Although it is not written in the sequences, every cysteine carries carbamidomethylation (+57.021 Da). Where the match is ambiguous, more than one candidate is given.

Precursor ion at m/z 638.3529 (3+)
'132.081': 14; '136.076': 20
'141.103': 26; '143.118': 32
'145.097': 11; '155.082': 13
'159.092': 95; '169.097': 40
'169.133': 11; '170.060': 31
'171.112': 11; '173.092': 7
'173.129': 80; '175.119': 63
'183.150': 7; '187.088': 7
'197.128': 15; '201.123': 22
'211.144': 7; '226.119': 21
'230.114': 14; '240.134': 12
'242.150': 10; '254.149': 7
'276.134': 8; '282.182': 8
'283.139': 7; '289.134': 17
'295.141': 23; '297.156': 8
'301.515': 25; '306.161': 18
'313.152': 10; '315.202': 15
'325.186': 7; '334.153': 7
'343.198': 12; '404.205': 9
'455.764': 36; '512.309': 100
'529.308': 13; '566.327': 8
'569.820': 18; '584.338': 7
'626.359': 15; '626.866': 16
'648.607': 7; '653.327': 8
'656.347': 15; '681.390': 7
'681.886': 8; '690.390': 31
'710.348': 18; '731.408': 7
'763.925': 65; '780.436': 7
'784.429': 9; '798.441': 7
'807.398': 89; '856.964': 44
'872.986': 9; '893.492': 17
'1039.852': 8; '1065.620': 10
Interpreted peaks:
- W immonium, 159.092
- internal-PV-CO, 169.133
- a2, 173.129
- y1, 175.119
- internal-LP-CO, 183.150
- internal-PV, 197.128
- b2, 201.123
- internal-LP, 211.144
- internal-PQ, 226.119
- internal-QL, 242.150
- internal-PVG, 254.149
- internal-FQ, 276.134
- internal-WF-CO, 306.161
- internal-WF, 334.153
- y8^2+, 455.764
- y9^2+, 512.309
- y5, 529.308
- y10^2+, 569.820
- y11^2+, 626.359
- y11^2+ iso1, 626.866
- y12-H2O^2+, 681.390
- y12-H2O^2+ iso1, 681.886
- y12^2+, 690.390
- y13^2+, 763.925
- y14^2+, 856.964
- y8-NH3, 893.492
Hits: {"TVWFQLDLPQRPVGTR": "99%"}
PTMs: none
Elemental formula: C88H137N25O23
Mass error: +2.6 ppm
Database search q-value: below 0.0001
Measured neutral mass: 1912.037 Da
Residues whose order the peaks leave open: T1-V2, P9-R11, P12-T15
Likely interfering peptide: TAGILAGLPQSVPGYSIDR, 3+, precursor 639.02. Ions: b2 173.092, b3 230.114, b4 343.198, b7 584.338, y5 653.327, y6 710.348, y7 807.398

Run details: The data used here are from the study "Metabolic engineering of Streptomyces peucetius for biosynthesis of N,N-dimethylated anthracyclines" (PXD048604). Sample source (organism): Streptomyces peucetius subsp. caesius. The peptides come from proteins digested with trypsin. The instrument in this experiment was Q Exactive HF; ions were fragmented by HCD.